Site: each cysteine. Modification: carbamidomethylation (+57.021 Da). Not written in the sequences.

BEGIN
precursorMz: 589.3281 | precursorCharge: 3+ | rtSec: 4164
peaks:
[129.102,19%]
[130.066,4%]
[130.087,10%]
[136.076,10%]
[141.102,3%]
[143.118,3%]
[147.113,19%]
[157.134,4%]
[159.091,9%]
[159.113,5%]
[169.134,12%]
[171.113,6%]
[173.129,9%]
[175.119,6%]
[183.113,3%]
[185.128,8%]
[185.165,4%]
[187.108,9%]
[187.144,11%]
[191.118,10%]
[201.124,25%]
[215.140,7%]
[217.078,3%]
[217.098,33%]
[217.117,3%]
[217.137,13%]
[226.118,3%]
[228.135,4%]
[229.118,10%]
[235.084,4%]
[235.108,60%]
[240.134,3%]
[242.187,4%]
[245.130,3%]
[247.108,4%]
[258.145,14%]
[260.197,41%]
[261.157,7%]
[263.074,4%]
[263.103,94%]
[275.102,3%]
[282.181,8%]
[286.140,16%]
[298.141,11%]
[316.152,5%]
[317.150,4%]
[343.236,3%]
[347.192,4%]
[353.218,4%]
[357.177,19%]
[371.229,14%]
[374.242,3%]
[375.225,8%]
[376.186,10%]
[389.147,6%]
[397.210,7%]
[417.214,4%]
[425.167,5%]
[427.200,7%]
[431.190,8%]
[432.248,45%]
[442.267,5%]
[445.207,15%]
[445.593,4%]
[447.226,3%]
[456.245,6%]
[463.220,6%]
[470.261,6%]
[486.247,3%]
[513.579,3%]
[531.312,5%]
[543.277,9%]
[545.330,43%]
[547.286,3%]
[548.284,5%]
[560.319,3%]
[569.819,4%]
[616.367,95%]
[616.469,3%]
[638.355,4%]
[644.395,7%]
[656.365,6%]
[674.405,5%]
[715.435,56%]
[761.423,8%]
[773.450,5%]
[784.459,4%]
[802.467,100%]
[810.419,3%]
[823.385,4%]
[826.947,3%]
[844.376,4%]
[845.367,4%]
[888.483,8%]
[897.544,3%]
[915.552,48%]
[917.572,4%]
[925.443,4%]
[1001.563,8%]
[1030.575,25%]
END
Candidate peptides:
* IMGVLNHLDLLDGISR - 0.75
* other - 0.25
Observed mass: 1764.962 Da
Fragment matches: y1 175.119, y5 547.286, y7 773.450, y8 888.483, y9 1001.563, y10²⁺ 569.819, y14²⁺ 761.423, y15²⁺ 826.947, b2 245.130, a2 217.137

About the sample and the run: The protease here was trypsin. Fragmentation type: HCD.